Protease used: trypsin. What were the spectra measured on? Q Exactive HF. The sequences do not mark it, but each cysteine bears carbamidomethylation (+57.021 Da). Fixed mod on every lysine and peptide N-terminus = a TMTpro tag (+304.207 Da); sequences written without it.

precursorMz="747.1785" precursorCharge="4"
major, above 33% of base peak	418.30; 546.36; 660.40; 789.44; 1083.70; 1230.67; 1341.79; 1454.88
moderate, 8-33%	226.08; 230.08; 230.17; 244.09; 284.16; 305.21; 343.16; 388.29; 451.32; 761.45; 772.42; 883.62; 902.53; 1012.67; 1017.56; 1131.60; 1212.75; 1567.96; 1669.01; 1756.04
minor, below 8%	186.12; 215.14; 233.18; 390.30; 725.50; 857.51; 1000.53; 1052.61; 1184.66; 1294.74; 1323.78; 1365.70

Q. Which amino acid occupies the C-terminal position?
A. The residue is lysine (K).

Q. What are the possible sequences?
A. LQNELDNVSTLLEEAEKK
Certainty: confident
Alternative assignments: none close

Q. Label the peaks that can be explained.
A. int TL at 215.14; int NE-H2O at 226.08; int DN at 230.08; int NE at 244.09; intact tag at 305.21; int LDN at 343.16; a1 at 390.30; b1 at 418.30; y1 at 451.32; b2 at 546.36; b3 at 660.40; a4 at 761.45; b4-NH3 at 772.42; b4 at 789.44; y2 at 883.62; b5 at 902.53; b6-NH3 at 1000.53; y3 at 1012.67; b6 at 1017.56; y4 at 1083.70; b7 at 1131.60; y5 at 1212.75; b8 at 1230.67; y6-H2O at 1323.78; y6 at 1341.79; y7 at 1454.88; y8 at 1567.96; y9 at 1669.01; y10 at 1756.04

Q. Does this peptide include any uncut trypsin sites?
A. 1 found, after K17.

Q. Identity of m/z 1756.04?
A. m/z 1756.04 is assigned as y10, that is, the last 10 residues (STLLEEAEKK), charge 1+.